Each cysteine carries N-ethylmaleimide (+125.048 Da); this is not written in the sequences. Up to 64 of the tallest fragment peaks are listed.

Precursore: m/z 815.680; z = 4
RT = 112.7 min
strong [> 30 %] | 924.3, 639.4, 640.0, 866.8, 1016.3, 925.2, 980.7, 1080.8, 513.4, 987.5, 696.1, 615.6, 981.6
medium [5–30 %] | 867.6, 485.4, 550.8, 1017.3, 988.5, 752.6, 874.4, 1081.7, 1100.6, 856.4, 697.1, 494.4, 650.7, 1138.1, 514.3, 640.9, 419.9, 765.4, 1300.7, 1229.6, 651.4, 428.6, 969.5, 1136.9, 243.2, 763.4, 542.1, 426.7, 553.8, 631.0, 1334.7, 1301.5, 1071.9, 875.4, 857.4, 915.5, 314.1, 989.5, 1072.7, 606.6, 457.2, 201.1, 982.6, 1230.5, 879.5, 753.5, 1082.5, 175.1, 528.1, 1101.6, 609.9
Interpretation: [Acetyl]-KDGNASGTTLLEALDCILPPTRPTDKPLR
How sure: 0.45
Competing matches: another sequence or form - 0.55
Measured neutral mass: 3258.691 Da
What each peak is: y15++ = 924.3, y11++ = 639.4, y14++ = 866.8, y17++ = 1016.3, y16++ = 980.7, y18++ = 1080.8, y4+ = 513.4, b10+ = 987.5, y12++ = 696.1, b12++ = 615.6, b10-H2O++ = 485.4, b11++ = 550.8, b10+ M+1 = 988.5, y13++ or y19-H2O+++ = 752.6, b9+ = 874.4, b11+ = 1100.6, b9-H2O+ = 856.4, b10++ = 494.4, y4+ M+1 = 514.3, b13+ = 1300.7, b12+ = 1229.6, b10-H2O+ = 969.5, y19++ = 1136.9, b13+ M+1 = 1301.5, b9+ M+1 = 875.4, b4+ = 457.2, b12+ M+1 = 1230.5, y1+ = 175.1, b11+ M+1 = 1101.6

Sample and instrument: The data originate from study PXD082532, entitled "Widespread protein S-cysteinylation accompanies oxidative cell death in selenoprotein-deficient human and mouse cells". The study covers Homo sapiens and Mus musculus. Conditions of this sample: extract: in-gel tryptic digest. Enzyme used for proteolysis: trypsin. How were the spectra acquired? On Orbitrap Fusion Lumos, using HCD. Expect fragment mass errors of up to 0.5 m/z.